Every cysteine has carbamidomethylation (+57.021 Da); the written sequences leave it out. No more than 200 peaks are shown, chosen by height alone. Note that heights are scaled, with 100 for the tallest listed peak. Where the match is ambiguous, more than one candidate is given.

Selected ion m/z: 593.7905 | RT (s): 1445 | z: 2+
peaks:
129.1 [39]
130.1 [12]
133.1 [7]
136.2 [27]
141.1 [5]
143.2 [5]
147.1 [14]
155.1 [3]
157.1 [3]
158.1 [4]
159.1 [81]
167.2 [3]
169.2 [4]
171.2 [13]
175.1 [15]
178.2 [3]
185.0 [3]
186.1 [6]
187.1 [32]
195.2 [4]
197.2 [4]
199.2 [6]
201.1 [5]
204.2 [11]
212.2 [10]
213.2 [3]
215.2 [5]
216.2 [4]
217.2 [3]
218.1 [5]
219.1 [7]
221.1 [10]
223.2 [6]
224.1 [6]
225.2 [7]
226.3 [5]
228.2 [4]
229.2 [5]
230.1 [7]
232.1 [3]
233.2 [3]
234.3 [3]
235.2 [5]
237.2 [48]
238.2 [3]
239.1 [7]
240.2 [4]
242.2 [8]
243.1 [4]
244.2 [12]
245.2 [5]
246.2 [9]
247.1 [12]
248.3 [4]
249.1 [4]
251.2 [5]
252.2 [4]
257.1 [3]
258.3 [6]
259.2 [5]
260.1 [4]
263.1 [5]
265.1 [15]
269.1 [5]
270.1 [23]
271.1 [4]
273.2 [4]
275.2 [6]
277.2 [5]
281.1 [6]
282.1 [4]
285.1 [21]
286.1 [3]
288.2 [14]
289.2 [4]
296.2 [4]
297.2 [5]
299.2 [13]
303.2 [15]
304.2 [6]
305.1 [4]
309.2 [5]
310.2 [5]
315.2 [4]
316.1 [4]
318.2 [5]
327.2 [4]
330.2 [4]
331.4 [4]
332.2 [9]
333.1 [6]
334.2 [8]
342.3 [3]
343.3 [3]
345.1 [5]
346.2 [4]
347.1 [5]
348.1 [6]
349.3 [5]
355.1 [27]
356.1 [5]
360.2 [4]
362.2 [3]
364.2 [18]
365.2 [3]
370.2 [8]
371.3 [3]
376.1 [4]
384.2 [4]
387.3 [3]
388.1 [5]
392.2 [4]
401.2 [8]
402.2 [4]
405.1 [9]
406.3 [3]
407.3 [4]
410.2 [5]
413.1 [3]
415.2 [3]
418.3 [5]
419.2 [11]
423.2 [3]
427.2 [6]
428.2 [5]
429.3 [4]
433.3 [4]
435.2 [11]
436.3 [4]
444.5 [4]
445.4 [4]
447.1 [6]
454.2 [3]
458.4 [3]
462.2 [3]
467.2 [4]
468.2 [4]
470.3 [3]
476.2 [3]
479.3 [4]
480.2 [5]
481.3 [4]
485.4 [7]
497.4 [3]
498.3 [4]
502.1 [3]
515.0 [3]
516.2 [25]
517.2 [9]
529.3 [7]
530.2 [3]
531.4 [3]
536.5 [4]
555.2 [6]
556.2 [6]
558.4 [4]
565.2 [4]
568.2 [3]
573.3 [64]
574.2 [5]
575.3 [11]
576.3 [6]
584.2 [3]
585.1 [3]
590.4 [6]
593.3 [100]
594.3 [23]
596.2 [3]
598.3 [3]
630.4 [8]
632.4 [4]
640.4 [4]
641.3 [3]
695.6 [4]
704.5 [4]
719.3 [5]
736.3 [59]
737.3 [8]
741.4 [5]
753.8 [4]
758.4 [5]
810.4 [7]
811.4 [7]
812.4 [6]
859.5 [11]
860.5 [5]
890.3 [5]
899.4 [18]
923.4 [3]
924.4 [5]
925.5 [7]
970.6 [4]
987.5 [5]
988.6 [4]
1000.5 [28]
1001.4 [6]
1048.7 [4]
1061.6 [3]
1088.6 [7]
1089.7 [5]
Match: SVTYYGPSGQK (0.99)
Theoretical neutral mass: 1185.5666 Da
Precursor error: -0.1 ppm
Intensity explained: 31%
Cleavages seen: 9 of 10
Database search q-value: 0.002
Organism: Homo sapiens
Residues the ladder does not order: S1-V2
Peak annotations: 147.1 = y(1) +K | 275.2 = y(2) +Q | 332.2 = y(3) +G | 419.2 = y(4) +S | 516.2 = y(5) +P | 573.3 = y(6) +G | 736.3 = y(7) +Y | 899.4 = y(8) +Y | 1000.5 = y(9) +T | 187.1 = b(2) +SV | 288.2 = b(3) +T | 129.1 = y(1)-18 | 401.2 = y(4)-18 | 498.3 = y(5)-18 | 270.1 = b(3)-18 | 596.2 = b(5)-18 | 159.1 = a(2) | 423.2 = a(4) | 136.2 = immonium Y | 517.2 = y(5) isotope | 574.2 = y(6) isotope | 737.3 = y(7) isotope | 1001.4 = y(9) isotope

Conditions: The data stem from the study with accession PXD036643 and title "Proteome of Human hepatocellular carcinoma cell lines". The material is from Homo sapiens. The sample: run type: fraction series; strain: HCCLM3; material: cultured cells; health: hepatocellular carcinoma; medium: DMEM with 10% fetal bovine serum; extract: whole-cell lysate tryptic peptides, high-pH reversed-phase fractionated; fraction: 3. Digestion enzyme: trypsin. Note that the data were acquired on Q Exactive HF with HCD fragmentation. MS2 resolution: low (0.5 m/z tolerance).